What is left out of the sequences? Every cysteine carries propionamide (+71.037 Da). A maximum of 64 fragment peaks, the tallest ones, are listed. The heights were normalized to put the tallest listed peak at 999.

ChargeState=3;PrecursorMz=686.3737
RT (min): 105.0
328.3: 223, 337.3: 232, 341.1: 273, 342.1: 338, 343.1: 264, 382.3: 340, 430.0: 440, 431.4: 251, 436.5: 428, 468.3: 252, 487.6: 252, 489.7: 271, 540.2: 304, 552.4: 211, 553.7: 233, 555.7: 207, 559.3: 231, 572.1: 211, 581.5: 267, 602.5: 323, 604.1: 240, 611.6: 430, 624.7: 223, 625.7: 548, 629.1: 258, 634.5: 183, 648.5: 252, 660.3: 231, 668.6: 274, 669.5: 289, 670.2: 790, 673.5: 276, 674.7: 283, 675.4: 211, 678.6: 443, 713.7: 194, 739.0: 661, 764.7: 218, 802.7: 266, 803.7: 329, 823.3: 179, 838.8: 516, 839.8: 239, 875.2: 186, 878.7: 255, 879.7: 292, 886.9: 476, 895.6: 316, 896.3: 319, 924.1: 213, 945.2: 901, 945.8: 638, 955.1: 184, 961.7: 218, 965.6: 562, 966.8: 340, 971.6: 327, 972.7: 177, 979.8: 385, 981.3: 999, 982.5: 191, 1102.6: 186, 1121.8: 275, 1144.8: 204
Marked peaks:
* 487.6 = y4
* 965.6 = y8
* 540.2 = y9++
* 739.0 = y13++
* 838.8 = y15++
* 895.6 = y16++
* 945.2 = y17++
* 382.3 = b4
* 979.8 = b10
* 581.5 = b6 or b12-H2O++
* 966.8 = y8 iso1
Leading candidate: PAVNAQLDGIISDFEALKR
Estimated probability: 99%
Elemental formula: C91H149N25O29
Bond coverage: 7 of 18
Species: Homo sapiens

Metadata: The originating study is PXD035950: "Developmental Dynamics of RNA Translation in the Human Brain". Material from Homo sapiens was analysed. Recorded for this sample: material: neurons. Protease used: trypsin. The peptide ions were fragmented by CID; the mass spectrometer was LTQ Orbitrap Velos. Fragment m/z values are accurate only to about 0.5.